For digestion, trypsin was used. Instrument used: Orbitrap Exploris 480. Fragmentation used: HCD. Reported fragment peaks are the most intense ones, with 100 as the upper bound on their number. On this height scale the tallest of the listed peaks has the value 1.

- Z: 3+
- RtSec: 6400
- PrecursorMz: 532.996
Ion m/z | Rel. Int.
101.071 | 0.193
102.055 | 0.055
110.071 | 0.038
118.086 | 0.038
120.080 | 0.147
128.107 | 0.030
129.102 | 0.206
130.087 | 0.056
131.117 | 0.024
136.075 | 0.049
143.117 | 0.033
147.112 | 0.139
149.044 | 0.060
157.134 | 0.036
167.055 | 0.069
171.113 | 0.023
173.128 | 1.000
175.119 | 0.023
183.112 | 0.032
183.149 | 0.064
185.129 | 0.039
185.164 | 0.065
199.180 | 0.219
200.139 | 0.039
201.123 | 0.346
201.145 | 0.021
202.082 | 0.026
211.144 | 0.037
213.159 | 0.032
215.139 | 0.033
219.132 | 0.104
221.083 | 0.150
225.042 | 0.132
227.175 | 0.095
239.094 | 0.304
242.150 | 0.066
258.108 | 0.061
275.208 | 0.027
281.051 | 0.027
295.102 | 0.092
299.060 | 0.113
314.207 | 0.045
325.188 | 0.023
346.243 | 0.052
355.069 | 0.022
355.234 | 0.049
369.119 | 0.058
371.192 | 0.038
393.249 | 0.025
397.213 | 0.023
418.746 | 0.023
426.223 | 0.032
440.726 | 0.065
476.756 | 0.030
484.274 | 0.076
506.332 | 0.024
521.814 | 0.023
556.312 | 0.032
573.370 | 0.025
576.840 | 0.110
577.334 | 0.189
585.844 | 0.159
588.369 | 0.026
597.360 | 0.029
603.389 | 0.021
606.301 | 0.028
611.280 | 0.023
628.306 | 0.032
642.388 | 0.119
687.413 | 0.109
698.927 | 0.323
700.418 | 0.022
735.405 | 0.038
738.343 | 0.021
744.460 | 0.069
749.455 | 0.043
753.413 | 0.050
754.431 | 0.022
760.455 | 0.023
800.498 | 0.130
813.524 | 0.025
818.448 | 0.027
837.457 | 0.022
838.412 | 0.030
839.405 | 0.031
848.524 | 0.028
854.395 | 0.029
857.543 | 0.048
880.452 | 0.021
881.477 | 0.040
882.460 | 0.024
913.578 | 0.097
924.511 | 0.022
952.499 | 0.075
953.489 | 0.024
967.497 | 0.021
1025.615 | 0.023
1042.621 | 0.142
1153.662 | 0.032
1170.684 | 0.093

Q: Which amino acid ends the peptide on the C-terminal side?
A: Lysine, K.

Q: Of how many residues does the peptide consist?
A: Peptide length = 14 residues.

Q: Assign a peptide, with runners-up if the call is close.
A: TVLIQELINNIAKK
Estimated confidence: 99%

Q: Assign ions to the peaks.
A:
| m/z | ion |
|---|---|
| 173.128 | a2+ |
| 201.123 | b2+ |
| 698.927 | y12++ |
| 199.180 | LI-CO internal |
| 129.102 | y1-H2O+ |
| 101.071 | immonium Q |
| 577.334 | y10-NH3++ |
| 585.844 | y10++ |
| 1042.621 | y9+ |
| 147.112 | y1+ |
| 800.498 | y7+ |
| 642.388 | y11++ |
| 576.840 | y10-H2O++ |
| 687.413 | y6+ |
| 913.578 | y8+ |
| 227.175 | LI internal |
| 1170.684 | y10+ |
| 484.274 | LIQE internal |
| 242.150 | IQ internal |
| 185.164 | VL-CO internal |
| 258.108 | QE internal |
| 130.087 | y1-NH3+ |
| 102.055 | immonium E |
| 346.243 | y3+ |
| 355.234 | LIQ internal |
| 314.207 | b3+ |
| 200.139 | AK internal |
| 185.129 | IA internal |
| 371.192 | IQE internal |
| 157.134 | IA-CO internal |
| 183.112 | b2-H2O+ |
| 213.159 | VL internal |
| 1153.662 | y10-NH3+ |
| 275.208 | y2+ |
| 573.370 | y5+ |
| 521.814 | y9++ |

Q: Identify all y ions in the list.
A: y1, y2, y3, y5, y6, y7, y8, y9, y10, y11 and y12.

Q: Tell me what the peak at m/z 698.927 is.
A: The ion y12++ accounts for m/z 698.927: the last 12 residues (LIQELINNIAKK), charge 2+.